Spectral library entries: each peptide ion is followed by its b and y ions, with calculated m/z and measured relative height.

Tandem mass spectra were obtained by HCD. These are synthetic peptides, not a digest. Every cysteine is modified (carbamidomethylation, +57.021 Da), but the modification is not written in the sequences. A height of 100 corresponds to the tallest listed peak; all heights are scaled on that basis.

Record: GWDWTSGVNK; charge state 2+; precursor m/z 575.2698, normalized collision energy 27
* m/z 147.113 I 4 "y1"
* m/z 244.108 I 85 "b2"
* m/z 261.156 I 17 "y2"
* m/z 359.135 I 34 "b3"
* m/z 360.224 I 2 "y3"
* m/z 417.246 I 11 "y4"
* m/z 504.278 I 28 "y5"
* m/z 545.214 I 4 "b4"
* m/z 546.759 I 2 "y9^2"
* m/z 605.325 I 54 "y6"
* m/z 646.262 I 5 "b5"
* m/z 791.405 I 47 "y7"
* m/z 906.432 I 100 "y8"

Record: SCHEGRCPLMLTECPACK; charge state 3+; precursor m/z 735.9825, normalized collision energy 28
* m/z 147.113 I 7 "y1"
* m/z 248.070 I 16 "b2"
* m/z 307.143 I 21 "y2"
* m/z 385.129 I 9 "b3"
* m/z 433.181 I 4 "y7^2"
* m/z 444.166 I 19 "b7^2"
* m/z 475.233 I 42 "y4"
* m/z 492.692 I 14 "b8^2"
* m/z 514.171 I 14 "b4"
* m/z 549.234 I 100 "b9^2"
* m/z 614.755 I 69 "b10^2"
* m/z 635.264 I 27 "y5"
* m/z 671.297 I 56 "b11^2"
* m/z 721.820 I 23 "b12^2"
* m/z 764.307 I 28 "y6"
* m/z 786.342 I 14 "b13^2"
* m/z 846.888 I 26 "y14^2"
* m/z 865.354 I 68 "y7"
* m/z 866.357 I 38 "b14^2"
* m/z 887.325 I 7 "b7"
* m/z 911.409 I 46 "y15^2"
* m/z 950.402 I 7 "b16^2"
* m/z 978.438 I 51 "y8"
* m/z 979.939 I 43 "y16^2"
* m/z 1097.462 I 13 "b9"
* m/z 1109.479 I 37 "y9"
* m/z 1228.502 I 6 "b10"
* m/z 1341.586 I 5 "b11"

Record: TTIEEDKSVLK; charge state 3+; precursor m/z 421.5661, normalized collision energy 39
* m/z 147.113 I 100 "y1"
* m/z 203.103 I 39 "b2"
* m/z 260.197 I 60 "y2"
* m/z 287.700 I 2 "y5^2"
* m/z 345.213 I 2 "y6^2"
* m/z 359.265 I 19 "y3"
* m/z 446.297 I 59 "y4"
* m/z 474.256 I 5 "y8^2"
* m/z 530.798 I 2 "y9^2"
* m/z 574.392 I 32 "y5"
* m/z 689.419 I 23 "y6"
* m/z 818.462 I 28 "y7"
* m/z 947.504 I 36 "y8"